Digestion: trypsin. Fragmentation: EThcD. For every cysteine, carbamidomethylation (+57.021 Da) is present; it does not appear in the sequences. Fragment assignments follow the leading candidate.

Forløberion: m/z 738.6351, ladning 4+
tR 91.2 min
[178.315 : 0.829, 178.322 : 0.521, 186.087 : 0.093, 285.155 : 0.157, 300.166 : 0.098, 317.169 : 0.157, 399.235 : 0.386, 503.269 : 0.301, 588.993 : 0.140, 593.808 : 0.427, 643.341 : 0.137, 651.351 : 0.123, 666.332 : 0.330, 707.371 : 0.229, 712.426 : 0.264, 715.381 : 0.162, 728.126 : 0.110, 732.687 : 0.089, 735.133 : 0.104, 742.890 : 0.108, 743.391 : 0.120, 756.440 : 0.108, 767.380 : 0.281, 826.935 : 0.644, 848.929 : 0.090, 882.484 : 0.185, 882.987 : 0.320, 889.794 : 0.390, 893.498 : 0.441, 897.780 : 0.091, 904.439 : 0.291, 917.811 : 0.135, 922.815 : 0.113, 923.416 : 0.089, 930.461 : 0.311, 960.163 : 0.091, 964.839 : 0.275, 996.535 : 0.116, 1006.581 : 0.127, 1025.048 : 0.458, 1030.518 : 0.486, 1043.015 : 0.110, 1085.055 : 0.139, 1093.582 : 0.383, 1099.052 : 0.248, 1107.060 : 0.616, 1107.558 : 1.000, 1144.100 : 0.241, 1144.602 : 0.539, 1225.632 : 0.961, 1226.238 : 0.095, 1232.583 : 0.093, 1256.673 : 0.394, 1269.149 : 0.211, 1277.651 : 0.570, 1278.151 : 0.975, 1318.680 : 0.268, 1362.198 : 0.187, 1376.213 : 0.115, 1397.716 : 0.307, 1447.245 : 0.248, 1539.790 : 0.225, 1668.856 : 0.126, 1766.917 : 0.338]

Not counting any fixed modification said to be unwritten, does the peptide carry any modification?
No modifications to list.

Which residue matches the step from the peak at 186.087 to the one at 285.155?
The gap equals 99.068 and corresponds to valine (V), which has a residue mass of 99.068.

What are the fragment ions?
y12(2+) 651.35 | y13(2+) 715.38 | y20(2+) 1107.06 | y24(3+) 889.79 | y25(3+) 922.82 | z3 317.17 | z5 503.27 | z6 666.33 | z7 767.38 | z8 904.44 | z11(2+) 593.81 | z12(2+) 643.34 | z13(2+) 707.37 | z14(2+) 742.89 | z16(2+) 848.93 | z17(2+) 930.46 | z19(2+) 1030.52 | z20(2+) 1099.05 | z23(2+) 1277.65 | z26(3+) 960.16 | b2 186.09 | b3 285.16 | b20(2+) 1085.06 | c4 399.24 | c7 756.44 | c8 893.50 | c9 1006.58 | c11 1256.67 | c14 1539.79 | c16 1766.92 | c18(2+) 996.54 | c19(2+) 1025.05 | c20(2+) 1093.58 | c21(2+) 1144.10 | c22(2+) 1225.63 | c23(2+) 1269.15 | c24(2+) 1318.68 | c25(2+) 1362.20 | c26(2+) 1397.72 | z14(2+) 13C 743.39 | y20(2+) 13C 1107.56 | c21(2+) 13C 1144.60 | z23(2+) 13C 1278.15

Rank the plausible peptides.
GQVPLPFHLSYDPAQVKPGHTYSVSAR (99%)

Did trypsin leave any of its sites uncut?
Missed cleavages: none.

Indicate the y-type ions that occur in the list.
y12, y13, y20, y24 and y25.